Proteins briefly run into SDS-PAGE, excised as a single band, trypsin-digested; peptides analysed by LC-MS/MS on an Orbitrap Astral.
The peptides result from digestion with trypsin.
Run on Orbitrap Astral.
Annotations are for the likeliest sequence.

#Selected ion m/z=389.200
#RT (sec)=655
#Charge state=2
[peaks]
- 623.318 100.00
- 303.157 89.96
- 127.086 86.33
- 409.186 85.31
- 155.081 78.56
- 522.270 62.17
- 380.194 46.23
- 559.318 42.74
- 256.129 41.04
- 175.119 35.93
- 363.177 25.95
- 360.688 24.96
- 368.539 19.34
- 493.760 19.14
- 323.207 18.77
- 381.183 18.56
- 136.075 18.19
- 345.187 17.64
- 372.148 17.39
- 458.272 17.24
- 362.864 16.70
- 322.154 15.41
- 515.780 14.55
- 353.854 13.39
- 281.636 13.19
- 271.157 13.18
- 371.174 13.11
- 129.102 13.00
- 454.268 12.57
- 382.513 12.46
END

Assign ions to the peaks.
* 175.119 = y1
* 322.154 = y2
* 409.186 = y3
* 522.270 = y4
* 623.318 = y5
* 360.688 = y6 2+
* 155.081 = b2
* 256.129 = b3
* 345.187 = y3-CH4SO
* 458.272 = y4-CH4SO
* 559.318 = y5-CH4SO
* 303.157 = y5-H2O 2+
* 127.086 = a2
* 380.194 = precursor-H2O 2+

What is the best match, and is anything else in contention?
GPTLSM[+15.9949]R (almost certain)

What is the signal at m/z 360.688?
Peak at m/z 360.688, assigned y6 2+: the last 6 residues (PTLSMR), charge 2+.

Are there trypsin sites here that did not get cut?
None were missed.